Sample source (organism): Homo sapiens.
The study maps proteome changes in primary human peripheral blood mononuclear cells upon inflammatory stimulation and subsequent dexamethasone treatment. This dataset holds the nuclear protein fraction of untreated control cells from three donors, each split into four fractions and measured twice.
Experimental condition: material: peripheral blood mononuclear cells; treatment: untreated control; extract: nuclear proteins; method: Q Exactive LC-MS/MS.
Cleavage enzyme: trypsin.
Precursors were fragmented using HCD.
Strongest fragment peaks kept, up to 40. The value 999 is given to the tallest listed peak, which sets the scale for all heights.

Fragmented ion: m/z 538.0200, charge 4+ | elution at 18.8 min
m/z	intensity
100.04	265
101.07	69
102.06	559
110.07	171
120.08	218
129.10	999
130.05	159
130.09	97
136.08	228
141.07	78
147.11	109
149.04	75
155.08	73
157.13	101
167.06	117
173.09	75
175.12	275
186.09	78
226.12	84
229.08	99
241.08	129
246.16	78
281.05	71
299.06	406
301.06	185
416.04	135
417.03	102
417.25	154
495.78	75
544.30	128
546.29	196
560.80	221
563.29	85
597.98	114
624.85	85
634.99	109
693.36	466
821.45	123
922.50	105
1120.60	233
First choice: (ac)-GEEANDDKKPTTKFELER (confidence 90%)
Chemical formula: C91H145N25O35
Bond coverage: 11 of 17
Taxon: Homo sapiens
Order taken from the database: A4-K8, P10-T11, L16-E17
Ions assigned: {"E immonium": 102.06, "y5": 693.36, "y1": 175.12, "b1": 100.04, "y9": 1120.60, "y9++": 560.80, "F immonium": 120.08, "y4": 546.29, "y3": 417.25, "y6": 821.45, "y15+++": 597.98, "y7": 922.50, "b2": 229.08, "y10++": 624.85}